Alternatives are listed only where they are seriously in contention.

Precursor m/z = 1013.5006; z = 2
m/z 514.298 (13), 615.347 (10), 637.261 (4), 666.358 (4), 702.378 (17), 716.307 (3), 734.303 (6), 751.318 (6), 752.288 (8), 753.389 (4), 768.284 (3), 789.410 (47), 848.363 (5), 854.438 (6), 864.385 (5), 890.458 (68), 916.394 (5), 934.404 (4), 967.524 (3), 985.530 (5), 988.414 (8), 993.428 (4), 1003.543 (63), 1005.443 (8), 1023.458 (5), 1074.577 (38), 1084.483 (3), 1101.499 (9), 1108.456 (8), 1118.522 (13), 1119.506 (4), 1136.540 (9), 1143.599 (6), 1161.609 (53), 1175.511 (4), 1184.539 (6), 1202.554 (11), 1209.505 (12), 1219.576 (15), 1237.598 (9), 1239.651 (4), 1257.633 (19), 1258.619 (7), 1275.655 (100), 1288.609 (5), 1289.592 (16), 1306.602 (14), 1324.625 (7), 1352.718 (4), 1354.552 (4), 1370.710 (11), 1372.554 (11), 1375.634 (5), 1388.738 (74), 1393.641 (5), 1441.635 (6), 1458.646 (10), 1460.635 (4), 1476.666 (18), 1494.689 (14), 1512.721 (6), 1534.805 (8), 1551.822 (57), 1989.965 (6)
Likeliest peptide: ASANMYLNSALTSSTPELR
Assignment confidence: 0.99
Close rivals: -
Modified residues: none | Matched intensity: 68% | Bonds covered: 10 of 18 | From protein: Spore coat protein (CD630_02130, Q18CV2) | Species: Clostridioides difficile | Residues whose order the peaks leave open: A1-Y6, P16-R19
Peak annotations: 514.298 -> y(4) | 615.347 -> y(5) | 702.378 -> y(6) | 789.410 -> y(7) | 890.458 -> y(8) | 1003.543 -> y(9) | 1074.577 -> y(10) | 1161.609 -> y(11) | 1275.655 -> y(12) | 1388.738 -> y(13) | 1023.458 -> b(10) | 1136.540 -> b(11) | 1237.598 -> b(12) | 1324.625 -> b(13) | 985.530 -> y(9)-H2O | 1143.599 -> y(11)-H2O | 1257.633 -> y(12)-H2O | 1258.619 -> y(12)-NH3 | 848.363 -> b(8)-NH3 | 934.404 -> b(9)-H2O | 1005.443 -> b(10)-H2O | 1118.522 -> b(11)-H2O | 1119.506 -> b(11)-NH3 | 1219.576 -> b(12)-H2O | 1306.602 -> b(13)-H2O | 1393.641 -> b(14)-H2O | 1494.689 -> b(15)-H2O

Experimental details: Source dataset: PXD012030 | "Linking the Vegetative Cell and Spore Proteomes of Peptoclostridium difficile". Source organism: Clostridioides difficile 630. Bead-beating lysis, reduction/alkylation, Lys-C/trypsin digestion, C18 desalting, ZIC-HILIC fractionation into 10 fractions; nanoLC C18 (120 min gradient) on Apex Ultra 7 T FT-ICR, data-dependent MS/MS; 15N metabolic labelling of vegetative cells. Experimental condition: strain: 630; method: 15N metabolic labelling; ZIC-HILIC fractionation; nanoLC FT-ICR MS/MS. The protease here was trypsin.